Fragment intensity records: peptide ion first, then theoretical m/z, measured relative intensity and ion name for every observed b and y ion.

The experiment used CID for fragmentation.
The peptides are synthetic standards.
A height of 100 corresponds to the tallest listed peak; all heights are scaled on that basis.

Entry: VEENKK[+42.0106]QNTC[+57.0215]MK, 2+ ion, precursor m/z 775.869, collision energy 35
229.1183 3 b2+
278.1533 5 y2+
358.1609 5 b3+
391.1702 1 y6++
438.1839 16 y3+
472.2038 7 b4+
506.7565 3 b8++
539.2316 24 y4+
540.2704 11 y8++
557.2804 3 b9++
597.2919 46 y9++
600.2988 11 b5+
637.2957 3 b10++
653.2745 100 y5+
661.8132 64 y10++
702.8159 4 b11++
726.3345 20 y11++
770.4043 3 b6+
781.3331 10 y6+
898.4629 17 b7+
951.4387 98 y7+
1012.5058 9 b8+
1079.5336 22 y8+
1113.5535 9 b9+
1193.5765 11 y9+
1273.5841 7 b10+
1322.6191 7 y10+
1404.6246 7 b11+

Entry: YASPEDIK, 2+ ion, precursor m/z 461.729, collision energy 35
147.1128 1 y1+
235.1077 46 b2+
260.1969 24 y2+
322.1397 17 b3+
344.6792 7 y6++
601.3192 28 y5+
663.2620 16 b6+
688.3512 100 y6+
759.3883 7 y7+
776.3461 2 b7+

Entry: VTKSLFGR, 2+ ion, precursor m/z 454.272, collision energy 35
175.1190 3 y1+
201.1234 11 b2+
232.1404 4 y2+
329.2183 7 b3+
338.7050 1 b6++
354.2136 93 y6++
367.2158 1 b7++
379.2088 18 y3+
404.7374 56 y7++
416.2504 10 b4+
492.2929 22 y4+
529.3344 7 b5+
579.3250 100 y5+
676.4028 3 b6+
707.4199 39 y6+
733.4243 2 b7+
808.4676 4 y7+

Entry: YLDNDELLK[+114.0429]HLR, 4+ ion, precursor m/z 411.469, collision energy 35
175.1190 2 y1+
213.1346 4 y3++
260.8328 4 y5+++
277.1547 18 b2+
288.2030 5 y2+
298.5275 16 y6+++
334.2036 12 y4++
341.5417 6 y7+++
379.8840 6 y8+++
390.7456 58 y5++
392.1816 24 b3+
417.8983 3 y9+++
425.2619 6 y3+
447.2876 89 y6++
452.5579 1 b10+++
456.2406 100 y10+++
490.2525 1 b11+++
493.9353 57 y11+++
506.2245 10 b4+
511.8089 23 y7++
569.3224 17 y8++
609.8037 3 b9++
621.2515 21 b5+
626.3439 8 y9++
667.3998 2 y4+
683.8573 7 y10++
750.2941 7 b6+

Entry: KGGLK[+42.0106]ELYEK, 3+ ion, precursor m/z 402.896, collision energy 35
147.1128 8 y1+
220.1130 4 y3++
243.1452 4 b3+
263.6710 100 b5++
276.1554 10 y2+
276.6550 25 y4++
328.1923 58 b6++
341.1763 8 y5++
356.2292 14 b4+
384.7343 70 b7++
426.2291 12 y6++
439.2187 79 y3+
466.2660 6 b8++
511.2819 1 y8++
526.3348 24 b5+
530.7873 18 b9++
539.7926 3 y9++
552.3028 51 y4+
655.3774 33 b6+
681.3454 84 y5+
768.4614 7 b7+

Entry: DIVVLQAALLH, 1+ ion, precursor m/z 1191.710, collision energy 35
382.2449 2 y3+
427.2551 6 b4+
453.2820 6 y4+
524.3191 8 y5+
540.3392 7 b5+
652.3777 4 y6+
668.3978 5 b6+
739.4349 24 b7+
765.4617 11 y7+
810.4720 88 b8+
864.5302 4 y8+
923.5560 100 b9+
963.5986 3 y9+
1036.6401 42 b10+
1076.6826 7 y10+

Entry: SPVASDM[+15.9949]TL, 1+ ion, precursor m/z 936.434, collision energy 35
284.1605 4 b3+
355.1976 18 b4+
380.1850 7 y3+
442.2296 14 b5+
495.2119 7 y4+
557.2566 75 b6+
582.2440 32 y5+
653.2811 100 y6+
704.2920 56 b7+
752.3495 24 y7+
805.3397 99 b8+
849.4022 7 y8+

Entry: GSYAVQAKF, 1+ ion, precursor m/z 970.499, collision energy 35
294.1812 5 y2+
308.1241 4 b3+
365.2183 8 y3+
379.1612 22 b4+
478.2296 31 b5+
493.2769 29 y4+
592.3453 20 y5+
606.2882 22 b6+
663.3824 13 y6+
677.3253 100 b7+
805.4203 17 b8+
826.4457 13 y7+